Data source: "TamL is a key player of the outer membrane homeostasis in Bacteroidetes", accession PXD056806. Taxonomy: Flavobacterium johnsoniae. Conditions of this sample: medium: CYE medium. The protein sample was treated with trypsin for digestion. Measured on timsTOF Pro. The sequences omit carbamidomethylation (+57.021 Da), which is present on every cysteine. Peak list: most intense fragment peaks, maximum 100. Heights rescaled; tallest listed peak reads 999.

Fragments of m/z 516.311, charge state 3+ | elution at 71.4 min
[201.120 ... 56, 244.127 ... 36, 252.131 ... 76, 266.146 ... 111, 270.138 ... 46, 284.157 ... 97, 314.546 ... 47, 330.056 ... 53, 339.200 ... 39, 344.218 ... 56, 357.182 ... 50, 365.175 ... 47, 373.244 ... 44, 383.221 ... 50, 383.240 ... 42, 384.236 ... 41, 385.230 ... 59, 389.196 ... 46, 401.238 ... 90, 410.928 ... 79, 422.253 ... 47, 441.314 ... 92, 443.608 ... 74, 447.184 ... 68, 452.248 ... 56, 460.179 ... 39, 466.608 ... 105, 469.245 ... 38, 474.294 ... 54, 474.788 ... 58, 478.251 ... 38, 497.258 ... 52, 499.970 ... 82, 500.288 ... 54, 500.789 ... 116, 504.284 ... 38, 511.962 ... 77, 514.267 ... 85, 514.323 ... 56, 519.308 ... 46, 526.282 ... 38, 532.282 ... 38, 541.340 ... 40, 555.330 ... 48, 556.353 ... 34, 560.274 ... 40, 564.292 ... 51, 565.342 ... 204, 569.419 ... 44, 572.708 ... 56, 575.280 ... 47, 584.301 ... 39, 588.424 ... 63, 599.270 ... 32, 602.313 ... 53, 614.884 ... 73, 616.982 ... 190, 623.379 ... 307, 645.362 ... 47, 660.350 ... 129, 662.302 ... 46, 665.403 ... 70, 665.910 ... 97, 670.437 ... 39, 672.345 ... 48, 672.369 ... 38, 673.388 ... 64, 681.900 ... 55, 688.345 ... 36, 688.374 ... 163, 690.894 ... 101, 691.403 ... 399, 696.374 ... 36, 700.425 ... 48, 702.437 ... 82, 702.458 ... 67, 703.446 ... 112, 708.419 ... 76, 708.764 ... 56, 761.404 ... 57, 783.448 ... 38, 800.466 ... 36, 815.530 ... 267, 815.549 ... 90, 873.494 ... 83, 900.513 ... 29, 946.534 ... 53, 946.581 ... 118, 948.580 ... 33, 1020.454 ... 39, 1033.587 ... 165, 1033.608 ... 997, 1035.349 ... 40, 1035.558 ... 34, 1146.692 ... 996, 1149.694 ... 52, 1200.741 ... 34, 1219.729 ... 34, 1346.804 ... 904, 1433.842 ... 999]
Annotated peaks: 702.458 y6, 815.530 y7, 946.581 y8, 1033.608 y9, 1146.692 y10, 623.379 y11++, 1346.804 y12, 1433.842 y13, 201.120 b2, 401.238 b4, 514.323 b5, 441.314 y4-H2O, 565.342 y10-NH3++, 665.403 y12-NH3++, 708.419 y13-H2O++, 284.157 b3-H2O, 383.221 b4-H2O, 373.244 a4, 244.127 int DK, 665.910 y12-NH3++ iso1
Peptide: LSTVISMIDKLAKK, almost certain
Chemical formula: C69H127N17O20S; Matched intensity: 52%; Backbone bonds with an ion: 8 of 13; Protein match: Small ribosomal subunit protein bS20 (rpsT, A5FA35); Precursor neutral mass: 1545.911 Da; Order taken from the database: D9-K14